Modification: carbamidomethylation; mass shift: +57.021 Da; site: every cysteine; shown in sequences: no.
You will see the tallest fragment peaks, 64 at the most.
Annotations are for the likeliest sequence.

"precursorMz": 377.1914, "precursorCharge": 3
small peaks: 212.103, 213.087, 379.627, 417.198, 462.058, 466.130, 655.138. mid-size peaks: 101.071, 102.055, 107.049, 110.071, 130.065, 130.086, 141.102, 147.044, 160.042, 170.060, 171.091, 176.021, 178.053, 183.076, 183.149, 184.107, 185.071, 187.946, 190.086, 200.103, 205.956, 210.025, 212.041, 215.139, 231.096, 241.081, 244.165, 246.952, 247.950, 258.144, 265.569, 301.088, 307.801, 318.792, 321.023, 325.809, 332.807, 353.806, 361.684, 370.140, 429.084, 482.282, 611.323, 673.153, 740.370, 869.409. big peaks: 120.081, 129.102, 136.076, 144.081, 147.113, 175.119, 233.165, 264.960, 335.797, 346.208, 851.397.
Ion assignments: y1 +R (175.12), y4 +GHI (482.28), y5 +E (611.32), y6 +E (740.37), y7 +E (869.41), y6-18^2 (361.68), y7-18 (851.40), a2 (233.17), immonium E (102.06), immonium H (110.07), immonium F (120.08)
Best hit: FIEEEGHIR [near certain]
Share of listed intensity explained: 25%
Bond coverage: 5 of 8
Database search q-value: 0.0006
Measured neutral mass: 1128.552 Da

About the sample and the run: Digest: trypsin. The peak lists were processed by MaxQuant, which moves fragments of known charge to their 1+ m/z.